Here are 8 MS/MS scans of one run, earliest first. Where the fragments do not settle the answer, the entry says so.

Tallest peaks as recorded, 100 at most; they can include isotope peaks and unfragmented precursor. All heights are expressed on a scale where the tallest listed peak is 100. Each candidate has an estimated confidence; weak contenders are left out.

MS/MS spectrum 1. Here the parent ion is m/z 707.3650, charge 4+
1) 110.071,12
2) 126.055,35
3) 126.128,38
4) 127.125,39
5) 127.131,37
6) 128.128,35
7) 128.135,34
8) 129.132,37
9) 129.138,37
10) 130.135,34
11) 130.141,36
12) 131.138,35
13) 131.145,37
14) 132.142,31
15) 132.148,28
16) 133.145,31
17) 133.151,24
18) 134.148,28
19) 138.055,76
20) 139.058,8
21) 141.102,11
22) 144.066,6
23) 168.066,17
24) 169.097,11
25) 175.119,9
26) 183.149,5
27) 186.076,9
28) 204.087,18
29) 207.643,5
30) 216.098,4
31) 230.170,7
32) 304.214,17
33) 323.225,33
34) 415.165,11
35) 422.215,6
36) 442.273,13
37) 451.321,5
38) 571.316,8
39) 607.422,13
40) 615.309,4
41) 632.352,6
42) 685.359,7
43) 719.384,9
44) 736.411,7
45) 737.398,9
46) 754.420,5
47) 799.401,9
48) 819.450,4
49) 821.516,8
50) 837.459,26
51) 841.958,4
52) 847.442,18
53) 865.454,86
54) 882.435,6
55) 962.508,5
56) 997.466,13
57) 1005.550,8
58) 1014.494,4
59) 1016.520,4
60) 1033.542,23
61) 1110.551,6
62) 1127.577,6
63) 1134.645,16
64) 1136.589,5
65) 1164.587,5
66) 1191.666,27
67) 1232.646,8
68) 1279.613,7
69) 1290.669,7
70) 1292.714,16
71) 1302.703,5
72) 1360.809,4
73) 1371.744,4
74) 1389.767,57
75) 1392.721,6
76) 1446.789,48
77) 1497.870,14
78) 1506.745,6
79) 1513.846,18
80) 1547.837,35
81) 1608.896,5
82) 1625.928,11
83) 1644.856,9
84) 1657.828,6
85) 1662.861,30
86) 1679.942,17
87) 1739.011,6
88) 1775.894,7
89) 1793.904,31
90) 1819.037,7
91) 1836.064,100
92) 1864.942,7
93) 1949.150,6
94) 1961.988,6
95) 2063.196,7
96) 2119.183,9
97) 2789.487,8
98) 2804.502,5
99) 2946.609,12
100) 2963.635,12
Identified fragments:
175.119 → y1
607.422 → y2
304.214 → y2++
821.516 → y4
1134.645 → y7
1191.666 → y8
1292.714 → y9
1389.767 → y10
1446.789 → y11
1547.837 → y12
1662.861 → y13
1793.904 → y14
1864.942 → y15
1961.988 → y16
737.398 → b7
865.454 → b8
962.508 → b9
1033.542 → b10
1164.587 → b11
1279.613 → b12
1371.744 → y10-H2O
1644.856 → y13-H2O
1775.894 → y14-H2O
1136.589 → y19-H2O++
422.215 → b4-H2O
632.352 → b6-H2O
719.384 → b7-H2O
847.442 → b8-H2O
1016.520 → b10-NH3
837.459 → a8
1005.550 → a10
141.102 → internal-PA-CO
169.097 → internal-PA
216.098 → internal-SQ
415.165 → internal-PAMD
126.128 → reporter
127.125 → reporter
127.131 → reporter
128.128 → reporter
128.135 → reporter
129.132 → reporter
129.138 → reporter
130.135 → reporter
130.141 → reporter
131.138 → reporter
131.145 → reporter
132.142 → reporter
132.148 → reporter
133.145 → reporter
133.151 → reporter
134.148 → reporter
Candidate: EGPRPLSQPAMDTGPTGPTDVDK[+304.2071]R - near certain, 99%
Calculated mass: 2825.4302 Da
Intensity explained: 65%
Species: Rattus norvegicus

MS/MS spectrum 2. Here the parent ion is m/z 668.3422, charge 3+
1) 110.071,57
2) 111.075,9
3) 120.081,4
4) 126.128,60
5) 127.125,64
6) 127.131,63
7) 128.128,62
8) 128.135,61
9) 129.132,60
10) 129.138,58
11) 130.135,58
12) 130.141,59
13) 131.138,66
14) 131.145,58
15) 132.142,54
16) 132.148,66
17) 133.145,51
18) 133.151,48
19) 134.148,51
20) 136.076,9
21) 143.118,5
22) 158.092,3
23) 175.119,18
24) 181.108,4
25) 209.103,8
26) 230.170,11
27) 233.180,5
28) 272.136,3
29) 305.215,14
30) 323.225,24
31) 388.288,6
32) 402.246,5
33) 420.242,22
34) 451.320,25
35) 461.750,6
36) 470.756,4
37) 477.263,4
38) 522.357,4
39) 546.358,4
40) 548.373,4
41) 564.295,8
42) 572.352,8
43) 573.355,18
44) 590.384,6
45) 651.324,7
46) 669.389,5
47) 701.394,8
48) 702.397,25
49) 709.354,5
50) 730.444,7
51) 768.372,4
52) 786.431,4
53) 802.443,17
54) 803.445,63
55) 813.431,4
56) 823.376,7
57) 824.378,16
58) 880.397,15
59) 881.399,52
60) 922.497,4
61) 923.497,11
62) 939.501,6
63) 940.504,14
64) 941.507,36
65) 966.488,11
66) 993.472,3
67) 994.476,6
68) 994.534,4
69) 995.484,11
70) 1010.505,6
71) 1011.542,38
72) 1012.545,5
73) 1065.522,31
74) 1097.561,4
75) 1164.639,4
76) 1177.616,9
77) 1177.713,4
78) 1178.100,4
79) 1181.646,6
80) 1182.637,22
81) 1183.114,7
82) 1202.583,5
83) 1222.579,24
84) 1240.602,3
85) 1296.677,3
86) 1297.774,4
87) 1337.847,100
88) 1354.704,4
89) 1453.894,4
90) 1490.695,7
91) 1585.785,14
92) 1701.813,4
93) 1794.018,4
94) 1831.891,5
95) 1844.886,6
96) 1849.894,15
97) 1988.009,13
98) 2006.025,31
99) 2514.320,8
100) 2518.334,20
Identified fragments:
175.119 → y1
402.246 → y3
572.352 → y5
701.394 → y6
802.443 → y7
939.501 → y8
420.242 → b1
477.263 → b2
564.295 → b3
651.324 → b4
823.376 → b6
880.397 → b7
993.472 → b8
158.092 → y1-NH3
272.136 → y2-NH3
110.071 → imm(H)
305.215 → intact tag
126.128 → reporter
127.125 → reporter
127.131 → reporter
128.128 → reporter
128.135 → reporter
129.132 → reporter
129.138 → reporter
130.135 → reporter
130.141 → reporter
131.138 → reporter
131.145 → reporter
132.142 → reporter
132.148 → reporter
133.145 → reporter
133.151 → reporter
134.148 → reporter
111.075 → imm(H) M+1
Candidate: [+304.2071]-N[+0.9840]GSSGDGIAHTEGILNR - near certain, 99%
Calculated mass: 2002.0040 Da
Intensity explained: 58%
Species: Rattus norvegicus

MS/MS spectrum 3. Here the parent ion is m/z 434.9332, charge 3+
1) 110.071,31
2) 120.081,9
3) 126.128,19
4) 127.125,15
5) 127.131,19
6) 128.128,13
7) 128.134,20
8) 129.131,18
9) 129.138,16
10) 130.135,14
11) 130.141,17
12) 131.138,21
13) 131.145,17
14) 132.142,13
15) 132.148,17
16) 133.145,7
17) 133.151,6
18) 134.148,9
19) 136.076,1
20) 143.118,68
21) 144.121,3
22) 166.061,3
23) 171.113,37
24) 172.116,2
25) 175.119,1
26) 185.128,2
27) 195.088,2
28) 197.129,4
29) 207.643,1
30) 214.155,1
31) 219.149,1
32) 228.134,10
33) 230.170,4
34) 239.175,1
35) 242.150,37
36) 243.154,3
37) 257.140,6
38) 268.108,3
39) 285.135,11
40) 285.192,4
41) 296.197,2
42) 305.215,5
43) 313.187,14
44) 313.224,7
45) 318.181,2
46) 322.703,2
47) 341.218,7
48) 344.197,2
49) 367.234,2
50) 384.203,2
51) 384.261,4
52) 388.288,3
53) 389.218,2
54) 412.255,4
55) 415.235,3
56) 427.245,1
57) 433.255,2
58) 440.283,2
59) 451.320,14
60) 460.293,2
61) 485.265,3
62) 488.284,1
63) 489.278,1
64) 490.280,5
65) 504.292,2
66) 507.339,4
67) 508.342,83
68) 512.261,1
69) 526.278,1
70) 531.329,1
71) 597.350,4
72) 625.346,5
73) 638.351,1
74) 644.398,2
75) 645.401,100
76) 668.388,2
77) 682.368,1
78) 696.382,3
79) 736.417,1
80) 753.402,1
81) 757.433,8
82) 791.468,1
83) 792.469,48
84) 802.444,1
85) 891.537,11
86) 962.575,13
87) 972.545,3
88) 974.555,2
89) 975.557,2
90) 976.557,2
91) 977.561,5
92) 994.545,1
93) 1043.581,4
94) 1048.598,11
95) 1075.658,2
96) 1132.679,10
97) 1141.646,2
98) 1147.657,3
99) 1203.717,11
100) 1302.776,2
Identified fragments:
451.320 → y1
508.342 → y2
645.401 → y3
792.469 → y4
891.537 → y5
962.575 → y6
1075.658 → y7
1132.679 → y8
1203.717 → y9
171.113 → b2
228.134 → b3
341.218 → b4
412.255 → b5
143.118 → a2
313.224 → a4
384.261 → a5
185.128 → internal-LA
195.088 → internal-HG
242.150 → internal-AGL
257.140 → internal-FH-CO
285.135 → internal-FH
313.187 → internal-AGLA
318.181 → internal-AVF
384.203 → internal-VFH
110.071 → imm(H)
120.081 → imm(F)
305.215 → intact tag
126.128 → reporter
127.125 → reporter
127.131 → reporter
128.128 → reporter
128.134 → reporter
129.131 → reporter
129.138 → reporter
130.135 → reporter
130.141 → reporter
131.138 → reporter
131.145 → reporter
132.142 → reporter
132.148 → reporter
133.145 → reporter
133.151 → reporter
134.148 → reporter
144.121 → a2 M+1
172.116 → b2 M+1
243.154 → internal-AGL M+1
Candidate: VAGLAVFHGK[+304.2071] - near certain, 99%
Calculated mass: 1301.7780 Da
Intensity explained: 85%
Species: Rattus norvegicus

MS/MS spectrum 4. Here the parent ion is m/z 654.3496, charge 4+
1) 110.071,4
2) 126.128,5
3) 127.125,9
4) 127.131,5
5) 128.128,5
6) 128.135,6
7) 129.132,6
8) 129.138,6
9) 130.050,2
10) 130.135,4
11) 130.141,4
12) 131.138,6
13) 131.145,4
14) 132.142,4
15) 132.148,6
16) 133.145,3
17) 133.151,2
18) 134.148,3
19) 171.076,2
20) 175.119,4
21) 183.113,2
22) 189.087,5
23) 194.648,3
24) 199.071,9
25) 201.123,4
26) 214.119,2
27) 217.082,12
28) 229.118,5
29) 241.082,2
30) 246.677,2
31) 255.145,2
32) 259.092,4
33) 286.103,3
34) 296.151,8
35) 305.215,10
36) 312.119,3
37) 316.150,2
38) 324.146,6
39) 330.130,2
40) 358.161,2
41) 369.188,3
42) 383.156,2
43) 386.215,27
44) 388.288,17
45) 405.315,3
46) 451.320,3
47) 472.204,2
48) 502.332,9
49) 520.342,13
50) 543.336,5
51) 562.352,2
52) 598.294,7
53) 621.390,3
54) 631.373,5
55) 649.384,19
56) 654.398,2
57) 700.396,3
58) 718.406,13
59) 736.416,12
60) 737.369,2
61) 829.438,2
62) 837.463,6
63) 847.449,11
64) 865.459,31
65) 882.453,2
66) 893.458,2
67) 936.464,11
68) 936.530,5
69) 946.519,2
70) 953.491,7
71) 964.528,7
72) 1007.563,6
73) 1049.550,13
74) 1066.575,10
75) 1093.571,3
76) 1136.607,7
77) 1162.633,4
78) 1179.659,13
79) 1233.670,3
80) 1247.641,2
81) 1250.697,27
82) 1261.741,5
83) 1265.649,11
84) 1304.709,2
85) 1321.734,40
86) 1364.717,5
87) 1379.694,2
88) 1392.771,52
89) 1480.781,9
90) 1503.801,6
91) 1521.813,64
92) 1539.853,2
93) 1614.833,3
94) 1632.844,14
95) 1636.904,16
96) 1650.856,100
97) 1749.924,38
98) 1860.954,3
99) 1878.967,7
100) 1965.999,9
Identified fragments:
175.119 → y1
386.215 → y3
598.294 → y5
882.453 → y7
953.491 → y8
1066.575 → y9
1179.659 → y10
1250.697 → y11
1321.734 → y12
1392.771 → y13
1521.813 → y14
1650.856 → y15
1749.924 → y16
1878.967 → y17
1965.999 → y18
520.342 → b2
649.384 → b3
736.416 → b4
865.459 → b5
964.528 → b6
1093.571 → b7
255.145 → y2-NH3
369.188 → y3-NH3
737.369 → y6-NH3
936.464 → y8-NH3
1049.550 → y9-NH3
1162.633 → y10-NH3
1233.670 → y11-NH3
1304.709 → y12-NH3
1503.801 → y14-H2O
1632.844 → y15-H2O
502.332 → b2-H2O
631.373 → b3-H2O
718.406 → b4-H2O
847.449 → b5-H2O
946.519 → b6-H2O
405.315 → a1
621.390 → a3
837.463 → a5
936.530 → a6
189.087 → internal-SE-CO
199.071 → internal-SE-H2O
201.123 → internal-EV-CO
214.119 → internal-AAA
217.082 → internal-SE
229.118 → internal-EV
241.082 → internal-EE-H2O
259.092 → internal-EE
312.119 → internal-EEA-H2O
316.150 → internal-SEV
330.130 → internal-EEA
358.161 → internal-EVE
305.215 → intact tag
126.128 → reporter
127.125 → reporter
127.131 → reporter
128.128 → reporter
128.135 → reporter
129.132 → reporter
129.138 → reporter
130.135 → reporter
130.141 → reporter
131.138 → reporter
131.145 → reporter
132.142 → reporter
132.148 → reporter
133.145 → reporter
133.151 → reporter
134.148 → reporter
Candidate: [+304.2071]-KSESEVEEAAAIIAQRPDNPR - very likely, 95%
Calculated mass: 2613.3683 Da
Intensity explained: 84%
Species: Rattus norvegicus

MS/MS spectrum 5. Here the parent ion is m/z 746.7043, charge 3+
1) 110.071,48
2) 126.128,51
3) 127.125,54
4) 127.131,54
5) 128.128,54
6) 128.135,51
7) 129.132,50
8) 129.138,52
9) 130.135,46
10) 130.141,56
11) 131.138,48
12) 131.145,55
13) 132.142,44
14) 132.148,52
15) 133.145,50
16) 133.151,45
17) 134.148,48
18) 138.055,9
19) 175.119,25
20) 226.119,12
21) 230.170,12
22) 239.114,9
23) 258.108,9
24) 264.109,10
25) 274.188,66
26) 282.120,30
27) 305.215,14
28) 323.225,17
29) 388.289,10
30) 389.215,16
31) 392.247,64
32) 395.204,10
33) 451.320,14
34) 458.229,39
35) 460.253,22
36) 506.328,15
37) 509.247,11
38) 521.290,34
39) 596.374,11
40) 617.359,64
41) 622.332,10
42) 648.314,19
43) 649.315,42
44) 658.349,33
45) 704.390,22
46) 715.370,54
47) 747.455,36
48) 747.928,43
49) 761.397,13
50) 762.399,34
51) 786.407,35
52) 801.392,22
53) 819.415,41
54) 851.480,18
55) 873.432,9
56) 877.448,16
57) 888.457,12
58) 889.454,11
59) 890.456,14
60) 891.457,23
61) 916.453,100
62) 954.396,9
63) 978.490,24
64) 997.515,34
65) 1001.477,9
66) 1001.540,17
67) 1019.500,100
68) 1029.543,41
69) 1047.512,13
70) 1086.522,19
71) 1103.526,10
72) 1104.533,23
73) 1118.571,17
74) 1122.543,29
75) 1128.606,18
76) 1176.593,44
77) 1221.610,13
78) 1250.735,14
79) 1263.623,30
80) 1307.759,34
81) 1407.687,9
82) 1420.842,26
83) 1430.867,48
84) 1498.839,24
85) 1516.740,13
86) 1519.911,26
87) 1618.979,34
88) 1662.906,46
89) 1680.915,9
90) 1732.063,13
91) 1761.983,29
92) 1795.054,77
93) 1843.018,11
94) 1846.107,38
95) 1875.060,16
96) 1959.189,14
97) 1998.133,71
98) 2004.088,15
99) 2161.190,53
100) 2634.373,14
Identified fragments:
175.119 → y1
274.188 → y2
389.215 → y3
648.314 → y5
761.397 → y6
392.247 → b1
617.359 → b3
704.390 → b4
819.415 → b5
1001.477 → y8-NH3
1103.526 → b9-H2O
305.215 → intact tag
126.128 → reporter
127.125 → reporter
127.131 → reporter
128.128 → reporter
128.135 → reporter
129.132 → reporter
129.138 → reporter
130.135 → reporter
130.141 → reporter
131.138 → reporter
131.145 → reporter
132.142 → reporter
132.148 → reporter
133.145 → reporter
133.151 → reporter
134.148 → reporter
Candidate: [+304.2071]-SPQSN[+0.9840]GTSGVEQIC[+57.0215]VDVR - near certain, 98%
Calculated mass: 2237.0919 Da
Intensity explained: 38%
Species: Rattus norvegicus

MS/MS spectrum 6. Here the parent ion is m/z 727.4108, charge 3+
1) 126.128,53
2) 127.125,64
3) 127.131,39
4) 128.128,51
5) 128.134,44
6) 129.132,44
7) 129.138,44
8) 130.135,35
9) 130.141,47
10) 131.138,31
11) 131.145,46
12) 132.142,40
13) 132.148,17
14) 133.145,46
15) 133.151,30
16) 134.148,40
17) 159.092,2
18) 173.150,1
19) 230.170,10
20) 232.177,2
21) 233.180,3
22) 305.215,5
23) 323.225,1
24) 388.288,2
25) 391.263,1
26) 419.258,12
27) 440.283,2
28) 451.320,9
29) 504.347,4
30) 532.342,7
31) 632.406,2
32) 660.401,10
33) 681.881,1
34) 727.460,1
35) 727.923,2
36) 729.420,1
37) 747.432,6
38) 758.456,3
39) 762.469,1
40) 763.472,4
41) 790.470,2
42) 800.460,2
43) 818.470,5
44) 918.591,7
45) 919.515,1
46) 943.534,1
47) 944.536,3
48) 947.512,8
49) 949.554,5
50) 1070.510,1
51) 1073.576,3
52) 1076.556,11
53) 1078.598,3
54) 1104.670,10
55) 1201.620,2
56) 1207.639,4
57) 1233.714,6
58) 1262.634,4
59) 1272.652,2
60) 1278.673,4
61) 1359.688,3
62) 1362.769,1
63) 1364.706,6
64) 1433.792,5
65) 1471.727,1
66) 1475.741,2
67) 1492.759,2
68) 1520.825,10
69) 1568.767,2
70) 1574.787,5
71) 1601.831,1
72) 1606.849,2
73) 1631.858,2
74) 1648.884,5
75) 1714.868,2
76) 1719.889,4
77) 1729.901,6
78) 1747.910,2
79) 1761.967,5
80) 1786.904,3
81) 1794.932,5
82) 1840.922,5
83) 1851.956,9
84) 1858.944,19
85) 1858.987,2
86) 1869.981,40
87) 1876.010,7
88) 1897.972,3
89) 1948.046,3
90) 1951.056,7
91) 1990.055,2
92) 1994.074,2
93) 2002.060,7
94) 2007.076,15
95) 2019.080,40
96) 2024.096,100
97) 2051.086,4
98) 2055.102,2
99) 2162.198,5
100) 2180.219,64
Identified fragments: no assignments
Candidate: no reliable match

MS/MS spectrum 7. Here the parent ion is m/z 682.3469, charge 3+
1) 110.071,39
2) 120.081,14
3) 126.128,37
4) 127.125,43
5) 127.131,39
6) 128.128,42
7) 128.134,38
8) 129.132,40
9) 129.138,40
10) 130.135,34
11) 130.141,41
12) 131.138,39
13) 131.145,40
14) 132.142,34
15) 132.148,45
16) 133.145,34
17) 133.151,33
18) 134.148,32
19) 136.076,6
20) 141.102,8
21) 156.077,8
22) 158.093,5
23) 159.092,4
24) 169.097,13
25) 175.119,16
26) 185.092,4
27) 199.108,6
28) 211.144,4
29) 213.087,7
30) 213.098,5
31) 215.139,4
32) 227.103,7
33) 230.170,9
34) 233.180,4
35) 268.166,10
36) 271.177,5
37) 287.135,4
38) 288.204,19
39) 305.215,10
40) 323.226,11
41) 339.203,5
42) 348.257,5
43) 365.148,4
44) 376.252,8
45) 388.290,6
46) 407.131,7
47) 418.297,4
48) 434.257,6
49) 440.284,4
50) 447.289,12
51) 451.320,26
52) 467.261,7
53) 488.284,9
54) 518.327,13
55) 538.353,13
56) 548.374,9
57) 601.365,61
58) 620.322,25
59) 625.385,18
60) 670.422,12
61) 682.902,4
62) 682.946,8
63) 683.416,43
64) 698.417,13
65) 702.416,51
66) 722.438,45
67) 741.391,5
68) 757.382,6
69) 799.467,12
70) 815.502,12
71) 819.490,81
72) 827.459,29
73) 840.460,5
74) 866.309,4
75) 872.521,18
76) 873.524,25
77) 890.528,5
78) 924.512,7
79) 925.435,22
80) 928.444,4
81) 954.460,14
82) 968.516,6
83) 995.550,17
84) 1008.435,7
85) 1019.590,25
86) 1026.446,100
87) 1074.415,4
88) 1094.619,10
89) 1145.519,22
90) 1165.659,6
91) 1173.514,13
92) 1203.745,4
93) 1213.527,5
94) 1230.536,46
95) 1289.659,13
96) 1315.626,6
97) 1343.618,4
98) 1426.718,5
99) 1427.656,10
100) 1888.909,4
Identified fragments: no assignments
Candidate: none found

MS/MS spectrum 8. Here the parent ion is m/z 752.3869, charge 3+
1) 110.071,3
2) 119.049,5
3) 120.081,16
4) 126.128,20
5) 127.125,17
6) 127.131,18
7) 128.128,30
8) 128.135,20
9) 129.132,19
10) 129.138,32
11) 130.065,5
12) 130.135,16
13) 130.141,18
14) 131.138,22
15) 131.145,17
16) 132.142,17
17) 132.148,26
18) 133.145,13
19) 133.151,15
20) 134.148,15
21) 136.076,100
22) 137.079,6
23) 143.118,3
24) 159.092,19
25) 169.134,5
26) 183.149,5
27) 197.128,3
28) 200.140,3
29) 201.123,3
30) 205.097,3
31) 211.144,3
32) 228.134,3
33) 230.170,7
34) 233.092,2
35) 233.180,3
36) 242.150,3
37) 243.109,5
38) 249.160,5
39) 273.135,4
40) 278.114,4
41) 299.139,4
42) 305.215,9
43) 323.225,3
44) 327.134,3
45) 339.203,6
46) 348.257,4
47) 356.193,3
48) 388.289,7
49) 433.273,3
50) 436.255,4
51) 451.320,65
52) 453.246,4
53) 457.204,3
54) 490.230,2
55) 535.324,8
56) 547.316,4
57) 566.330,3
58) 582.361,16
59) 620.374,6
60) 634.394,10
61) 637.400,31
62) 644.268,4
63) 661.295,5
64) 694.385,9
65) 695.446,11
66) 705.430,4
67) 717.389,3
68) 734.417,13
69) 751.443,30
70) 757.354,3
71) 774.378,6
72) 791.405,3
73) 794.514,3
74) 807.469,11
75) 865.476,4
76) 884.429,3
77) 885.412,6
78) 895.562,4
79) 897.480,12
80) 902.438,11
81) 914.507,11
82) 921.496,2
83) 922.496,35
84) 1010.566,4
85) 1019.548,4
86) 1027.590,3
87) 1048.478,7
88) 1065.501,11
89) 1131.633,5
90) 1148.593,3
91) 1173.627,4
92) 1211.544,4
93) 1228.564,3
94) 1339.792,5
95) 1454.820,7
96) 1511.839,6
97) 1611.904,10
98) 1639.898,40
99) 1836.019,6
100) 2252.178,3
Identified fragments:
451.320 → y1
637.400 → y2
914.507 → y4
1027.590 → y5
205.097 → b2
490.230 → b5
661.295 → b7
774.378 → b8
902.438 → b9
1065.501 → b10
1228.564 → b11
620.374 → y2-NH3
734.417 → y3-NH3
897.480 → y4-NH3
1010.566 → y5-NH3
1173.627 → y6-NH3
644.268 → b7-NH3
757.354 → b8-NH3
884.429 → b9-H2O
885.412 → b9-NH3
1048.478 → b10-NH3
1211.544 → b11-NH3
200.140 → internal-NL-CO
228.134 → internal-NL
242.150 → internal-LQ
278.114 → internal-YN
299.139 → internal-YY-CO
327.134 → internal-YY
356.193 → internal-NLQ
120.081 → imm(F)
136.076 → imm(Y)
159.092 → imm(W)
305.215 → intact tag
126.128 → reporter
127.125 → reporter
127.131 → reporter
128.128 → reporter
128.135 → reporter
129.132 → reporter
129.138 → reporter
130.135 → reporter
130.141 → reporter
131.138 → reporter
131.145 → reporter
132.142 → reporter
132.148 → reporter
133.145 → reporter
133.151 → reporter
134.148 → reporter
137.079 → imm(Y) M+1
Candidate: FGIGDGNLQYYLYNWK[+304.2071] - near certain, 99%
Calculated mass: 2254.1383 Da
Intensity explained: 67%
Species: Rattus norvegicus

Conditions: Taxonomy: Rattus norvegicus. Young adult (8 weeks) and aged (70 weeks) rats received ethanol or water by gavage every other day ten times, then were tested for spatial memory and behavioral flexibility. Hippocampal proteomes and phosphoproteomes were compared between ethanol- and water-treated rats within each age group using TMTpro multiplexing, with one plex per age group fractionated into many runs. Experimental condition: material: hippocampus; time: young adult (8 weeks old at start); tmt mix: ethanol gavage and water gavage rats; fraction: 11. Enzyme used for proteolysis: trypsin. Instrument: Q Exactive HF.